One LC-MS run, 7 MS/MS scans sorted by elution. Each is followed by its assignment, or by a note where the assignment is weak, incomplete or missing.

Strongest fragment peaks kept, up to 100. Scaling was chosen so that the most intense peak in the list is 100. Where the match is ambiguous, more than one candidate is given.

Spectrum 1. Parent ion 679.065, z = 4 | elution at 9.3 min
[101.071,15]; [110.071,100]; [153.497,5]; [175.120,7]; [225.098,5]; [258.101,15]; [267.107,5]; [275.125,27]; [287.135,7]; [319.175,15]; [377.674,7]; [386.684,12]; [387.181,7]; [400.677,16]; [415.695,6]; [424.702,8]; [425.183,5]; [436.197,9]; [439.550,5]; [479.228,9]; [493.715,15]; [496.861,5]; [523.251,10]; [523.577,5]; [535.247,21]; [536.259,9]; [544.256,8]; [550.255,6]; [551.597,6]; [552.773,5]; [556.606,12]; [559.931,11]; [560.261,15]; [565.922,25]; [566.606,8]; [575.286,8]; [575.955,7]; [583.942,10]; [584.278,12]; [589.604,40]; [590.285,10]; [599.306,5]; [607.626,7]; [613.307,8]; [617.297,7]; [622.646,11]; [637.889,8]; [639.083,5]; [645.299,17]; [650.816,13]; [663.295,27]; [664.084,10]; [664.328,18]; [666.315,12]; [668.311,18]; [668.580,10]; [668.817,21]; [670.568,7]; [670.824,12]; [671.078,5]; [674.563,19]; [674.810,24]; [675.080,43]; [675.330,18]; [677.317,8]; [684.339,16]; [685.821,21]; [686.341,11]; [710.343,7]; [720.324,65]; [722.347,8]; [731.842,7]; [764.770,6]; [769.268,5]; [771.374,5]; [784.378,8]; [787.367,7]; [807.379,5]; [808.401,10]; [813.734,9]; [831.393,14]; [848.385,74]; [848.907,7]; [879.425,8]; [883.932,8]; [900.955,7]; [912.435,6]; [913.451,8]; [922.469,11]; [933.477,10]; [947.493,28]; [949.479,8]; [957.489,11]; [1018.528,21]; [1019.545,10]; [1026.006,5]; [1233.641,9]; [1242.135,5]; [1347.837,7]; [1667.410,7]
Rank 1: HHEASTHADISRHSQAVQGQSEGSR at M+1 [tentative] / HHEASTHADISRHSQ[Deamidated]AVQGQSEGSR [tentative]
Ion assignments, taking the likeliest candidate:
* 110.071 = immonium H
* 848.385 = y8
* 720.324 = y7
* 275.125 = b2
* 663.295 = b6
* 674.810 = p-NH3⁴⁺ M+1
* 535.247 = y5
* 685.821 = y13²⁺
* 674.563 = p-NH3⁴⁺
* 645.299 = y6-H2O
* 400.677 = b7²⁺
* 319.175 = y3
* 101.071 = immonium Q
* 493.715 = b9²⁺
* 436.197 = b8²⁺
* 424.702 = y8²⁺
* 677.317 = y13-NH3²⁺
* 175.120 = y1
* 617.297 = y12²⁺
* 287.135 = int(SQA)
* 731.842 = b13-NH3²⁺
* 415.695 = y8-H2O²⁺
* 912.435 = y17-H2O²⁺
* 550.255 = b10²⁺
* 425.183 = int(HEAS)
* 807.379 = y15²⁺

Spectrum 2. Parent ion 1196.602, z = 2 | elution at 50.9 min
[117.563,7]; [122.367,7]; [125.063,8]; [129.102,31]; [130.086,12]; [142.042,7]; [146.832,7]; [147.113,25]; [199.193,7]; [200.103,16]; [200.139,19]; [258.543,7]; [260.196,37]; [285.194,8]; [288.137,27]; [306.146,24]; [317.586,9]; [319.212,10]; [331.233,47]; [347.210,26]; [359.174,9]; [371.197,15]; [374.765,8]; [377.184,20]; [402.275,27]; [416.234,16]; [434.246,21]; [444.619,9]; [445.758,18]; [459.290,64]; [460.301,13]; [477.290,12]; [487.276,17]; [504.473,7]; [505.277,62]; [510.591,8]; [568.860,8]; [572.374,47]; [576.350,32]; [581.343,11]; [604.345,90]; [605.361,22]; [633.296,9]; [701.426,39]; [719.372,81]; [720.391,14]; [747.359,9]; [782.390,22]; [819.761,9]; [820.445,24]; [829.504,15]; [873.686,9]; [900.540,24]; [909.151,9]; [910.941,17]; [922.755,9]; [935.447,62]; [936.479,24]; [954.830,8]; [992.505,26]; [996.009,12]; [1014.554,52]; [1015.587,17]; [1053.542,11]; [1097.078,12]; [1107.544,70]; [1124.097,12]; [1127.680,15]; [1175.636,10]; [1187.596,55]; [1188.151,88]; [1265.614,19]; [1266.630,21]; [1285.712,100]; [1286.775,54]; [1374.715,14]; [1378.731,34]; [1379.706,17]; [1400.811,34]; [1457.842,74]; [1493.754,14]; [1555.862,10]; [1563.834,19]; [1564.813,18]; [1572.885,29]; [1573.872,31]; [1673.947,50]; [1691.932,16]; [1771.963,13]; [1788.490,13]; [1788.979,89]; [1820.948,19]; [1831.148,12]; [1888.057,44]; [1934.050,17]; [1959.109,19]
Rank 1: KAFSAVDTDGN[Deamidated]GTINAQELGAALK [confident]
Ion assignments:
* 1285.712 = y13
* 604.345 = b6
* 719.372 = b7
* 459.290 = y5
* 935.447 = b9
* 505.277 = b5
* 1187.596 = p-H2O²⁺
* 1014.554 = y10
* 331.233 = y3
* 572.374 = y6
* 701.426 = y7
* 260.196 = y2
* 576.350 = a6
* 129.102 = y1-H2O
* 402.275 = y4
* 288.137 = int(AFS-H2O)
* 347.210 = b3
* 147.113 = y1
* 306.146 = int(AFS)
* 377.184 = int(AFSA)
* 200.139 = b2
* 416.234 = b4-H2O
* 200.103 = int(GAA)
* 130.086 = y1-NH3
* 319.212 = a3

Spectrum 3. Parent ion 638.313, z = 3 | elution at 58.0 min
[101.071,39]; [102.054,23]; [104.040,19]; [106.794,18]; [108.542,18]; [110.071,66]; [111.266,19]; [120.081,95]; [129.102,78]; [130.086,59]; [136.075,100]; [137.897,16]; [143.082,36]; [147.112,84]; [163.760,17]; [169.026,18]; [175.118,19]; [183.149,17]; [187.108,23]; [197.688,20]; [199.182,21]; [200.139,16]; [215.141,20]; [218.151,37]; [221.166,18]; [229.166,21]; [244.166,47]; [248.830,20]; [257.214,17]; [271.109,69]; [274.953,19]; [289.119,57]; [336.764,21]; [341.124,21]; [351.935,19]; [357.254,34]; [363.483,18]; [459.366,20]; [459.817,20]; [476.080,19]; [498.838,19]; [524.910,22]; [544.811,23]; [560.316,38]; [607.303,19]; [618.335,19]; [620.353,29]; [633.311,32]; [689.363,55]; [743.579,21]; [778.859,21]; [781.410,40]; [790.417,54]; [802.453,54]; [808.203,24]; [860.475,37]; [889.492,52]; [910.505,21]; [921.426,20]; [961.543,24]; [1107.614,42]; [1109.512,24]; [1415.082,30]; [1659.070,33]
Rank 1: [Acetyl]-QYTSFHFASLEDVQAK [tentative]
Ion assignments:
* 136.075 = immonium Y
* 120.081 = immonium F
* 147.112 = y1
* 129.102 = y1-H2O
* 110.071 = immonium H
* 130.086 = y1-NH3
* 101.071 = immonium Q
* 218.151 = y2
* 143.082 = a1
* 102.054 = immonium E
* 200.139 = y2-H2O

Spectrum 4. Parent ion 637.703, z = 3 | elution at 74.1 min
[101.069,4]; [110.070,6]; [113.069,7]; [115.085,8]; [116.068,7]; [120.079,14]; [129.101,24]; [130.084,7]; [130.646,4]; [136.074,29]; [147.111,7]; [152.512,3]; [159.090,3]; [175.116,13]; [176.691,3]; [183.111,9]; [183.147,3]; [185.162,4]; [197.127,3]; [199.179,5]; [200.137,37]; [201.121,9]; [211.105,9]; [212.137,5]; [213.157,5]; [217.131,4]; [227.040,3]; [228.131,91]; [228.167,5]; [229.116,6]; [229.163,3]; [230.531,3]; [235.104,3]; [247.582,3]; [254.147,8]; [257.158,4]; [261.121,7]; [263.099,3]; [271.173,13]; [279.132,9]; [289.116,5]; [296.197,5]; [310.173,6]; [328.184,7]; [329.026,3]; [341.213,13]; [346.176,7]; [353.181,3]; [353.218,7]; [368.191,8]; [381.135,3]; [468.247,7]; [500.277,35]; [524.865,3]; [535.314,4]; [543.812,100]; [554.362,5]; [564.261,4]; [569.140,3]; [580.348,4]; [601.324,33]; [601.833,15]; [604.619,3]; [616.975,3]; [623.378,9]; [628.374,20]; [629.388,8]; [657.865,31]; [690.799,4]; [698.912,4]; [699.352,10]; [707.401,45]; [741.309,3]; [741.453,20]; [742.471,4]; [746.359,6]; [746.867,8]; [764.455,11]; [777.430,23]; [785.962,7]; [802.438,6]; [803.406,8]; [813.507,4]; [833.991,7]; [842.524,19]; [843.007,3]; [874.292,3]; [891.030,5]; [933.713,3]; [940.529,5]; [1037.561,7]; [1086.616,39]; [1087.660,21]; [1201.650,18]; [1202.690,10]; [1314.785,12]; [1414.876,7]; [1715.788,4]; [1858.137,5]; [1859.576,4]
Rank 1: INIR[Deamidated]VLDPFTIKPLDR [confident]
Ion assignments:
* 543.812 = y9²⁺
* 228.131 = b2
* 707.401 = y12²⁺
* 1086.616 = y9
* 200.137 = a2
* 500.277 = y4
* 601.324 = y10²⁺
* 657.865 = y11²⁺
* 777.430 = y13-NH3²⁺
* 741.453 = y6
* 628.374 = y5
* 1201.650 = y10
* 120.079 = immonium F
* 271.173 = int(IR[Deamidated])
* 341.213 = b3
* 175.116 = y1
* 201.121 = int(LD-CO)
* 211.105 = b2-NH3
* 328.184 = int(VLD)
* 229.116 = int(LD)
* 213.157 = int(VL)
* 257.158 = int(R[Deamidated]V)
* 580.348 = b5-NH3
* 185.162 = int(VL-CO)
* 229.163 = int(R[Deamidated]V-CO)

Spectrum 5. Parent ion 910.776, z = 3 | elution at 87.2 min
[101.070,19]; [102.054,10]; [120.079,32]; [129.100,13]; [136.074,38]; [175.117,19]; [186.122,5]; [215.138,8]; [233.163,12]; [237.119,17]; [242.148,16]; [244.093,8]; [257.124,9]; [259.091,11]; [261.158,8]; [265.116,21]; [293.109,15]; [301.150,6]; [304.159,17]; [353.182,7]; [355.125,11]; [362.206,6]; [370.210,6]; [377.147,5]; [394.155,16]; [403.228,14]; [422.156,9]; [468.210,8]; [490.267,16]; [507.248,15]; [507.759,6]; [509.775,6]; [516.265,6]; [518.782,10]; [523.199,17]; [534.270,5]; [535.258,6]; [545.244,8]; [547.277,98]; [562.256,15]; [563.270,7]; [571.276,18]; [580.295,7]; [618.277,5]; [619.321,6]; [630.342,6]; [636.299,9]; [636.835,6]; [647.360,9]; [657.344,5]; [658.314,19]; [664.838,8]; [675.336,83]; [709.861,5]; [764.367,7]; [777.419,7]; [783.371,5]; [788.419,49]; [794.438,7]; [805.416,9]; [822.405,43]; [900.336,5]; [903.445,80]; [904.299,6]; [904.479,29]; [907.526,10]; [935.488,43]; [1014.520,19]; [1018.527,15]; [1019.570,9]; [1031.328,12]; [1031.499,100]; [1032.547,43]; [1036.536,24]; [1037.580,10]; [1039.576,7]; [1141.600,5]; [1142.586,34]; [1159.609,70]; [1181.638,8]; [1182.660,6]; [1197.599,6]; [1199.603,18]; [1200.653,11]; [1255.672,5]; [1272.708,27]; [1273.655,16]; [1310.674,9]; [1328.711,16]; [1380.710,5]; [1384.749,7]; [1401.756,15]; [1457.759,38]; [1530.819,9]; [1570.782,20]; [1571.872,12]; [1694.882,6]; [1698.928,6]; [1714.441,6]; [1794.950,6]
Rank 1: GKDNFLFITYEELQ[Deamidated]QDLQGSVER [tentative] / GKDNFLFITYEELQQDLQGSVER at M+1 [tentative]
Ion assignments, taking the likeliest candidate:
* 1031.499 = y9
* 547.277 = y5
* 675.336 = b6
* 903.445 = y8
* 788.419 = y7
* 822.405 = b7
* 935.488 = b8
* 136.074 = immonium Y
* 120.079 = immonium F
* 1036.536 = b9
* 265.116 = int(TY)
* 1570.782 = b13
* 175.117 = y1
* 101.070 = immonium Q
* 658.314 = b6-NH3
* 1199.603 = b10
* 304.159 = y2
* 523.199 = int(TYEE)
* 237.119 = y4-NH3²⁺
* 394.155 = int(TYE)
* 242.148 = int(LQ)
* 490.267 = y4
* 293.109 = int(YE)
* 1018.527 = b9-H2O
* 562.256 = b5
* 507.248 = y9-H2O²⁺
* 403.228 = y3
* 233.163 = int(FL-CO)
* 259.091 = int(EE)
* 102.054 = immonium E
* 518.782 = b9²⁺
* 215.138 = int(IT)
* 261.158 = int(FL)
* 244.093 = int(QD)
* 516.265 = y9²⁺
* 509.775 = b9-H2O²⁺
* 362.206 = int(FIT)
* 301.150 = b3
* 657.344 = b6-H2O
* 186.122 = b2

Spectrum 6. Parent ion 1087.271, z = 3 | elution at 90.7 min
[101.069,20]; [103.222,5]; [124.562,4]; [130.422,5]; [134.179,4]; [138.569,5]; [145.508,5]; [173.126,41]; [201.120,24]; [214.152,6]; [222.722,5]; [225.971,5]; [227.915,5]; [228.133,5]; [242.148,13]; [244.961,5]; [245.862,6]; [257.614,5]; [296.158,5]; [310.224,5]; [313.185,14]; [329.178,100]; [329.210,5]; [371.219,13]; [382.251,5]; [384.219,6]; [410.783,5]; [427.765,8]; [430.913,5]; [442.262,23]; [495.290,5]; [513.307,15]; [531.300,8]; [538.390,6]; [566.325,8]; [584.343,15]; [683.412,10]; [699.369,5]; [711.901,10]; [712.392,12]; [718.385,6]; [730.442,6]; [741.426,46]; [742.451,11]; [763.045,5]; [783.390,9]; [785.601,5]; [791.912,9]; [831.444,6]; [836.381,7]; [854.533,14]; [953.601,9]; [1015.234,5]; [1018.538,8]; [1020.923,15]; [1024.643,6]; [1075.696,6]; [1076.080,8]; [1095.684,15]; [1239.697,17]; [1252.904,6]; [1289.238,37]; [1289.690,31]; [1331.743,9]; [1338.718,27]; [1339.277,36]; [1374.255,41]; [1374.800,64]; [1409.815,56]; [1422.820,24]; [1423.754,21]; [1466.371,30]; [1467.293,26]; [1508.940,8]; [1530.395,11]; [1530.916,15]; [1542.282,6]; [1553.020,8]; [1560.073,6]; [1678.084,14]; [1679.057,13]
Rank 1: TVQIAAVVDVIRELGIC[Carbamidomethyl]PDDAAVIPIKNNR [confident]
Ion assignments:
* 329.178 = b3
* 741.426 = y6
* 1374.255 = y25²⁺
* 173.126 = a2
* 1338.718 = y24²⁺
* 201.120 = b2
* 442.262 = b4
* 513.307 = b5
* 584.343 = b6
* 1095.684 = y10
* 854.533 = y7
* 371.219 = y6²⁺
* 683.412 = b7
* 711.901 = y13²⁺
* 953.601 = y8
* 791.912 = y14²⁺
* 783.390 = y14-NH3²⁺
* 566.325 = b6-H2O
* 531.300 = y4
* 1076.080 = y19²⁺
* 427.765 = y7²⁺
* 1024.643 = y9
* 495.290 = b5-H2O

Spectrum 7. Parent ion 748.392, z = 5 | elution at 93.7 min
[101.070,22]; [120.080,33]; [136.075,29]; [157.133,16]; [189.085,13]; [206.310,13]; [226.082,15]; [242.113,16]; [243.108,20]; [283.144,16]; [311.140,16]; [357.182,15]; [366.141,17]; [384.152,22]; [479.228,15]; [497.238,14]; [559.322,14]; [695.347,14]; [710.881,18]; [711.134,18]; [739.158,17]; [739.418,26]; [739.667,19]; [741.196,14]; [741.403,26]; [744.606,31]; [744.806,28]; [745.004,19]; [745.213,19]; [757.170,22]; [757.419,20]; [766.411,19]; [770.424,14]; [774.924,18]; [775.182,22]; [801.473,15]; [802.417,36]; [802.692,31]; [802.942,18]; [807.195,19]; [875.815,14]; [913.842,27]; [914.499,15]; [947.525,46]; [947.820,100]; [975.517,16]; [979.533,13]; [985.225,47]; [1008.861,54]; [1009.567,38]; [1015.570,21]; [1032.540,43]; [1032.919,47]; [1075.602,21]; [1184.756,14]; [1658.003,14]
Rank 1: QNASLQAAITDAEQRGELALKDAQAKVDELEAALR at M+1 [tentative] / QNASLQAAITDAEQRGELALKDAQ[Deamidated]AKVDELEAALR [doubtful] / QNASLQAAITDAEQ[Deamidated]RGELALKDAQAKVDELEAALR [doubtful]
Ion assignments, taking the likeliest candidate:
* 1008.861 = y28³⁺
* 1032.540 = y29³⁺
* 744.606 = p-H2O⁵⁺
* 744.806 = p-H2O⁵⁺ M+1
* 384.152 = b4-NH3
* 101.070 = a1
* 243.108 = b2
* 745.004 = p-H2O⁵⁺ M+2
* 226.082 = b2-NH3
* 695.347 = b7-H2O
* 497.238 = b5-NH3
* 559.322 = y5

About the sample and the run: Sample source (organism): Homo sapiens. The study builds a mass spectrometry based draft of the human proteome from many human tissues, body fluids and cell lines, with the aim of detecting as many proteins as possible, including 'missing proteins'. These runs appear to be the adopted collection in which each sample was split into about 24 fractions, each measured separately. The digestion used trypsin. Fragmentation mode: HCD.